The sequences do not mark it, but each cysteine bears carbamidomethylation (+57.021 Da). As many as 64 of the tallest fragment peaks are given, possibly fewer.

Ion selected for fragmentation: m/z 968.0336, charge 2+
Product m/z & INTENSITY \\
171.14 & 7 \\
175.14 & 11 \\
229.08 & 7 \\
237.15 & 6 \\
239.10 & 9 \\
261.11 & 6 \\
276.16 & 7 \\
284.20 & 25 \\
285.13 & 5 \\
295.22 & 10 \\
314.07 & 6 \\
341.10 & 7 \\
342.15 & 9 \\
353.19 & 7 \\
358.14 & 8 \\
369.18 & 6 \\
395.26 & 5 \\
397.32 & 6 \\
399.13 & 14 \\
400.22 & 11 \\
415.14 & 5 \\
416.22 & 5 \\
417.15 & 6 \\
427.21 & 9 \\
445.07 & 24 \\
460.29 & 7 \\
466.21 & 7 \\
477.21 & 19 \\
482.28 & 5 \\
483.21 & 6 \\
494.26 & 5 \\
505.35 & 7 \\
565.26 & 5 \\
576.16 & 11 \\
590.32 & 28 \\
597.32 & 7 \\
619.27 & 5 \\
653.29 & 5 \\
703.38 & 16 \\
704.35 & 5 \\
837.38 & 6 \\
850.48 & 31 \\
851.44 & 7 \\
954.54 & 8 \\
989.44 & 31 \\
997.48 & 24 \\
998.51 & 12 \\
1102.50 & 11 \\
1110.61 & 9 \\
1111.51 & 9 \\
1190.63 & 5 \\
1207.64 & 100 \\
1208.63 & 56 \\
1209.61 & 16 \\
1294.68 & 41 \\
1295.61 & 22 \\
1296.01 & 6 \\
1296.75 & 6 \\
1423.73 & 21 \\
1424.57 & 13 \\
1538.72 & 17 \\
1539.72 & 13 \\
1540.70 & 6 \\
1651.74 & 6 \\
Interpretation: LGLLDESPIFFILSNTR
Conf.: near certain
Modifications: none
Calculated monoisotopic mass: 1934.0513 Da
Precursor mass error: +0.7 ppm
Protein match: Type III effector Hrp-dependent outers (Tery_1764, Q114Q0)
Organism: Trichodesmium erythraeum
Interpreted peaks:
171.14: b2+
175.14: y1+
276.16: y2+
284.20: b3+
369.18: a4+
397.32: b4+
460.29: y4-NH3+
477.21: y4+
494.26: b5-H2O+
590.32: y5+
703.38: y6+
704.35: y6+ isotope
850.48: y7+
851.44: y7+ isotope
997.48: y8+
998.51: y8+ isotope
1110.61: y9+
1190.63: y10-NH3+
1207.64: y10+
1208.63: y10+ isotope
1294.68: y11+
1295.61: y11+ isotope
1423.73: y12+
1424.57: y12+ isotope
1538.72: y13+
1539.72: y13+ isotope
1651.74: y14+

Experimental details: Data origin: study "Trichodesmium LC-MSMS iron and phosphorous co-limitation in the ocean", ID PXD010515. Species sampled: Trichodesmium erythraeum IMS101. Sample details: strain: IMS101. The digesting enzyme was trypsin. These spectra were measured on Orbitrap Fusion. Fragment m/z values are accurate only to about 0.5.